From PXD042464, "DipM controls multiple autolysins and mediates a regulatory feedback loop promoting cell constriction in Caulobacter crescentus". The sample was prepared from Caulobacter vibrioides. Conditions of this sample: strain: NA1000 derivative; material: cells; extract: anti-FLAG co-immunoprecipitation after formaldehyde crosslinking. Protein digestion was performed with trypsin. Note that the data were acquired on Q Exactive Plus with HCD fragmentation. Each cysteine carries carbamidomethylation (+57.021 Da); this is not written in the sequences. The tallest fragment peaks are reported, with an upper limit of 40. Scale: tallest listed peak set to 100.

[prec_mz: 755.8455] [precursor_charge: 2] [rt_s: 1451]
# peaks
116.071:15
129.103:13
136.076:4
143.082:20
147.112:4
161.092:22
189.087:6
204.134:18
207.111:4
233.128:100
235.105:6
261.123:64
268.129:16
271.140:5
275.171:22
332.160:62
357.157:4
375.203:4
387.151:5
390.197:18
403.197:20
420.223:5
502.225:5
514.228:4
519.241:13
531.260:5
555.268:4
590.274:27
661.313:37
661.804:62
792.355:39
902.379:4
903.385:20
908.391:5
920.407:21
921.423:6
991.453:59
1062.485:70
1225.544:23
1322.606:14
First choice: STPYAAQMAAEDAGK
Estimated confidence: 0.99
Mods: none
Monoisotopic mass: 1509.6770 Da
Precursor error: -0.3 ppm
Explained intensity: 92%
Bond coverage: 13 of 14
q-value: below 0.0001
Protein match: Small ribosomal subunit protein uS11 (rpsK, B8H4F7)
Position in protein: 58-72
Species: Caulobacter vibrioides
Precursor neutral mass: 1509.676 Da
Order taken from the database: S1-T2
Peaks accounted for: y1 at 147.11; y2 at 204.13; y3 at 275.17; y4 at 390.20; y5 at 519.24; y6 at 590.27; y7 at 661.31; y8 at 792.36; y9 at 920.41; y10 at 991.45; y11 at 1062.49; y12 at 1225.54; y13 at 1322.61; y13 2+ at 661.80; b2 at 189.09; b9 at 921.42; y1-H2O at 129.10; b3-H2O at 268.13; b5-H2O at 502.23; a2 at 161.09; int(AA) at 143.08; int(YA-CO) at 207.11; int(PY-CO) at 233.13; int(YA) at 235.11; int(PY) at 261.12; int(AAQ) at 271.14; int(PYA) at 332.16; int(AAED) at 387.15; int(PYAA) at 403.20; Y immonium at 136.08